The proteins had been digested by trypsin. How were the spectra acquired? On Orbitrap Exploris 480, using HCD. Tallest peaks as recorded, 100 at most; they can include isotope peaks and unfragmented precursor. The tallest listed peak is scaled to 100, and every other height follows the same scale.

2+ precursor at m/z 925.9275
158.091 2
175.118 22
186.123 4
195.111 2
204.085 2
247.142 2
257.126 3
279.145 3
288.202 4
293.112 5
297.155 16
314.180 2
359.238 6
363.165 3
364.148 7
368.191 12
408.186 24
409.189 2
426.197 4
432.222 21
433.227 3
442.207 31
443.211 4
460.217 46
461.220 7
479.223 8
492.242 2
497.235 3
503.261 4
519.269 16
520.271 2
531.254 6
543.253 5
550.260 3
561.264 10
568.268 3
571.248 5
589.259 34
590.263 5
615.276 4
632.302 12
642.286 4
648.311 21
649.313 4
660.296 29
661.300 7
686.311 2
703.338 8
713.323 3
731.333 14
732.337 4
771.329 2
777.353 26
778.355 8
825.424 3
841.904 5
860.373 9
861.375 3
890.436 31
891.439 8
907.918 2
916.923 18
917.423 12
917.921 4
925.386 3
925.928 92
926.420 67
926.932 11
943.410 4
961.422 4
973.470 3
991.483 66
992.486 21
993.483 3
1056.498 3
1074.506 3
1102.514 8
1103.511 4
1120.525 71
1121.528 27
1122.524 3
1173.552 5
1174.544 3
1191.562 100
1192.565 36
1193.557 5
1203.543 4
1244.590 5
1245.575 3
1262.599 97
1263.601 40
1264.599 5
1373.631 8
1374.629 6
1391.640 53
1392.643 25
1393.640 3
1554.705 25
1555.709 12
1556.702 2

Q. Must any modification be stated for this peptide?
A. Affirmative: cyclisation to pyroglutamate on the N-terminus and carbamidomethylation on C13.

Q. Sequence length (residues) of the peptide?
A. 16 amino acid residues.

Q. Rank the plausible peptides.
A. [-17.0265]-QGKYEAAETLEEC[+57.0215]ALR
Posterior probability: 0.90

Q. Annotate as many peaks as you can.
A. 175.118 (y1); 288.202 (y2); 359.238 (y3); 519.269 (y4); 648.311 (y5); 777.353 (y6); 890.436 (y7); 991.483 (y8); 1120.525 (y9); 1191.562 (y10); 1262.599 (y11); 1391.640 (y12); 1554.705 (y13); 841.904 (y14++); 297.155 (b3); 460.217 (b4); 589.259 (b5); 660.296 (b6); 731.333 (b7); 860.373 (b8); 961.422 (b9); 1074.506 (b10); 1203.543 (b11); 158.091 (y1-NH3); 973.470 (y8-H2O); 1102.514 (y9-H2O); 1173.552 (y10-H2O); 1244.590 (y11-H2O); 1245.575 (y11-NH3); 1373.631 (y12-H2O); 279.145 (b3-H2O); 442.207 (b4-H2O); 571.248 (b5-H2O); 642.286 (b6-H2O); 713.323 (b7-H2O); 943.410 (b9-H2O); 1056.498 (b10-H2O); 432.222 (a4); 561.264 (a5); 632.302 (a6); 703.338 (a7); 916.923 (prec-H2O++); 925.928 (prec++); 186.123 (int. GK); 293.112 (int. YE); 364.148 (int. YEA); 492.242 (int. KYEA); 433.227 (a4 M+1); 443.211 (b4-H2O M+1); 461.220 (b4 M+1); 520.271 (y4 M+1); 590.263 (b5 M+1); 649.313 (y5 M+1); 661.300 (b6 M+1); 732.337 (b7 M+1); 778.355 (y6 M+1); 861.375 (b8 M+1); 891.439 (y7 M+1); 917.423 (prec-H2O++ M+1); 917.921 (prec-H2O++ M+2); 992.486 (y8 M+1); 993.483 (y8 M+2); 1103.511 (y9-H2O M+1); 1121.528 (y9 M+1); 1122.524 (y9 M+2); 1192.565 (y10 M+1); 1263.601 (y11 M+1); 1264.599 (y11 M+2); 1374.629 (y12-H2O M+1); 1392.643 (y12 M+1); 1393.640 (y12 M+2); 1555.709 (y13 M+1); 1556.702 (y13 M+2)

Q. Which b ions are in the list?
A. b3, b4, b5, b6, b7, b8, b9, b10 and b11.

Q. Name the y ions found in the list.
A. y1, y2, y3, y4, y5, y6, y7, y8, y9, y10, y11, y12, y13 and y14.

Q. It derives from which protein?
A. Kinesin light chain (P46825, Doryteuthis pealeii), residues 484 to 499.

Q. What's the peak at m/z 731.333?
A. m/z 731.333 is b7: the first 7 residues (QGKYEAA), charge 1+.